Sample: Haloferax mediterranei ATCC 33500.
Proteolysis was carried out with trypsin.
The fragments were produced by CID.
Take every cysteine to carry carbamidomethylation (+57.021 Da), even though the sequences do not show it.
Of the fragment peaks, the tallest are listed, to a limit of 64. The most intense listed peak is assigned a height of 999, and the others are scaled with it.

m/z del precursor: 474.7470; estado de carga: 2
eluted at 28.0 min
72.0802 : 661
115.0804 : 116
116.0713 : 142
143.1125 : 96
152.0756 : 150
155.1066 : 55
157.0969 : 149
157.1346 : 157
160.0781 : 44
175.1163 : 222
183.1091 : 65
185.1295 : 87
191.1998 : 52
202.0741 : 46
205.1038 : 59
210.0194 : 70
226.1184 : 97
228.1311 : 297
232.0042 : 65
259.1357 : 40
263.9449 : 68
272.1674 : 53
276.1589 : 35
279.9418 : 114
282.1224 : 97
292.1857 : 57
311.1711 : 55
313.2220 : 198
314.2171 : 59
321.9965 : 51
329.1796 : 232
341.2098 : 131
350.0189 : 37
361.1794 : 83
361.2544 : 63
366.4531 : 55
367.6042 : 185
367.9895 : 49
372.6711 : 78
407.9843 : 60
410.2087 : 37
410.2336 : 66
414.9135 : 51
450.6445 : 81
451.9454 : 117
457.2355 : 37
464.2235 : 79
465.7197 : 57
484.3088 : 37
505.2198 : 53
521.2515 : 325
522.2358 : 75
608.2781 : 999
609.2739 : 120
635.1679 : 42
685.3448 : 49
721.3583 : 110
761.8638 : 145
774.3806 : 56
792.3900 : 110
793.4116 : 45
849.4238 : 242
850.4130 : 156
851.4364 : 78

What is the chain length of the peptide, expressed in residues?
Residue count: 10.

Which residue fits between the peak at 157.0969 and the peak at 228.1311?
Peak-to-peak difference 71.0342; matches alanine (A), residue mass 71.0371.

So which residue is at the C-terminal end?
Arginine, written R.

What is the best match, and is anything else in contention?
VGALSGGMTR
Confidence in the match: 99%

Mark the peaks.
V immonium = 72.0802, b2+ = 157.0969, y1+ = 175.1163, b3+ = 228.1311, y2-NH3+ = 259.1357, y2+ = 276.1589, a4+ = 313.2220, internal-GALS = 329.1796, b4+ = 341.2098, y7++ = 361.1794, b5-H2O+ = 410.2336, y4+ = 464.2235, y5+ = 521.2515, y6+ = 608.2781, y7+ = 721.3583, b9+ = 774.3806, y8+ = 792.3900, y9+ = 849.4238

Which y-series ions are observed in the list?
y1, y2, y4, y5, y6, y7, y8 and y9.

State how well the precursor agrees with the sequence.
Taking 474.7502 as the calculated m/z, the error equals -6.7 ppm.